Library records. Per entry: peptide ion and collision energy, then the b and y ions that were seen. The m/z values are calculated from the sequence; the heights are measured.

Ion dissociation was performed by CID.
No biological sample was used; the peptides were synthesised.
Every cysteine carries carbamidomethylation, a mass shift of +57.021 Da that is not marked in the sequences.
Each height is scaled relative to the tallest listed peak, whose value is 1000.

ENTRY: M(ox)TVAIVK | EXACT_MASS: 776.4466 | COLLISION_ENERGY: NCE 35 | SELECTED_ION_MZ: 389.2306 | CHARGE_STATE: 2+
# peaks
147.113; 387 (y1+)
246.181; 495 (y2+)
249.090; 446 (b2+)
265.189; 44 (y5++)
348.159; 674 (b3+)
359.265; 215 (y3+)
419.196; 98 (b4+)
430.302; 592 (y4+)
529.371; 1000 (y5+)
532.280; 164 (b5+)
630.419; 266 (y6+)
631.348; 240 (b6+)

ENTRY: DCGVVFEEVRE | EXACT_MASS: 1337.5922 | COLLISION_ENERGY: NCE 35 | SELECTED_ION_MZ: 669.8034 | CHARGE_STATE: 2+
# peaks
276.065; 110 (b2+)
304.162; 147 (y2+)
331.161; 2 (y5++)
333.086; 169 (b3+)
403.230; 96 (y3+)
432.155; 371 (b4+)
454.230; 4 (y7++)
531.223; 350 (b5+)
532.273; 224 (y4+)
532.275; 224 (y9++)
596.277; 547 (b10++)
612.290; 44 (y10++)
661.315; 241 (y5+)
678.292; 47 (b6+)
807.334; 98 (b7+)
808.384; 768 (y6+)
907.452; 1000 (y7+)
936.377; 70 (b8+)
1006.520; 41 (y8+)
1035.445; 149 (b9+)
1063.542; 207 (y9+)
1191.546; 26 (b10+)

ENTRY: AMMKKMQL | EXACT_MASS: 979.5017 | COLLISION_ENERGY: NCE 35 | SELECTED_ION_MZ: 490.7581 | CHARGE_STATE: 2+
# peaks
132.102; 1 (y1+)
203.085; 266 (b2+)
260.152; 177 (y4++)
260.160; 177 (y2+)
295.661; 5 (b5++)
324.199; 22 (y5++)
334.125; 59 (b3+)
361.182; 16 (b6++)
389.719; 1000 (y6++)
391.201; 71 (y3+)
425.211; 102 (b7++)
455.240; 581 (y7++)
462.220; 43 (b4+)
519.296; 322 (y4+)
590.315; 85 (b5+)
647.391; 634 (y5+)
721.356; 140 (b6+)
778.431; 856 (y6+)
849.414; 29 (b7+)
909.472; 14 (y7+)